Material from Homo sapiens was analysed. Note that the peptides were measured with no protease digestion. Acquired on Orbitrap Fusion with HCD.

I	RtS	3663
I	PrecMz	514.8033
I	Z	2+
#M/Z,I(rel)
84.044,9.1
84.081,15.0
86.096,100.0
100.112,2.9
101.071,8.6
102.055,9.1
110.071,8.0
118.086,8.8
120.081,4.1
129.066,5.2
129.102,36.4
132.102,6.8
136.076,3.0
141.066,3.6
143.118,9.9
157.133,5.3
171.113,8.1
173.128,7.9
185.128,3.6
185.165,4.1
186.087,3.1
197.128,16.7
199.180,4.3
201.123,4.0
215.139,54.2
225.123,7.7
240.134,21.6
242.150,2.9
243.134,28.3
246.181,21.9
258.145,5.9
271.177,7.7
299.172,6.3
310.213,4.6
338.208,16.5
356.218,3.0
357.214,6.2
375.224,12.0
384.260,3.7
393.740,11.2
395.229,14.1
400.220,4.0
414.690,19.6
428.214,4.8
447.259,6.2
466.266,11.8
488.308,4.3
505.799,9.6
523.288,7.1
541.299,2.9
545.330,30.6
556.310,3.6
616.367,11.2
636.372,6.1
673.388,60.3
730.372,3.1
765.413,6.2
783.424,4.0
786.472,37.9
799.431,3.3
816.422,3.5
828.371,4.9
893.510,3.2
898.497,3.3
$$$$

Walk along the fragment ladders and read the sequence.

Precursor (2+) at m/z 514.8033: neutral mass 1027.592 Da.

y fragments, read from the C-terminus, starting with one water and one proton (19.018):
y1 118.086: +99.068 = V
y2 246.181: +128.095 = K
y3 375.224: +129.043 = E
y4 488.308: +113.084 = L/I
y5 545.330: +57.022 = G
y6 616.367: +71.037 = A
y7 673.388: +57.021 = G
y8 786.472: +113.084 = L/I
End of the y ladder to MH+: 242.13 = possibly E + L/I, or K + N

b series, read from the N-terminus, beginning at a proton (1.007):
b2 243.134: +242.127 = possibly E + L/I, or K + N
b3 356.218: +113.084 = L/I
b? 541.299: +185.081 = possibly A + N, or G + Q
b? 783.424: +242.125 = possibly E + L/I, or K + N
MH+ less water exceeds the last b ion by 227.16, corresponding to possibly K + V

So far the sequence reads [242.127 Da]LGAGLEKV, with masses in place of the unread parts. Read L as L or I.

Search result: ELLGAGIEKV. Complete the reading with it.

242.127 = EL (calculated 242.127)
The whole peptide comes to 1027.591 Da, against 1027.592 measured.

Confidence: 99%
Annotated peaks:
| m/z | ion |
|---|---|
| 118.086 | y1 |
| 246.181 | y2 |
| 375.224 | y3 |
| 488.308 | y4 |
| 545.330 | y5 |
| 616.367 | y6 |
| 673.388 | y7 |
| 786.472 | y8 |
| 393.740 | y8++ |
| 243.134 | b2 |
| 356.218 | b3 |
| 541.299 | b6 |
| 783.424 | b8 |
| 357.214 | y3-H2O |
| 225.123 | b2-H2O |
| 338.208 | b3-H2O |
| 395.229 | b4-H2O |
| 466.266 | b5-H2O |
| 523.288 | b6-H2O |
| 636.372 | b7-H2O |
| 765.413 | b8-H2O |
| 893.510 | b9-H2O |
| 447.259 | b9-H2O++ |
| 102.055 | a1 |
| 215.139 | a2 |
| 505.799 | p-H2O++ |
| 101.071 | int GA-CO |
| 129.066 | int GA |
| 143.118 | int LG-CO |
| 171.113 | int LG |
| 186.087 | int GAG |
| 240.134 | int EK-H2O |
| 242.150 | int LGA |
| 258.145 | int EK |
| 299.172 | int LGAG |
| 84.044 | imm. E-H2O |
| 84.081 | imm. K-NH3 |
| 86.096 | imm. L/I |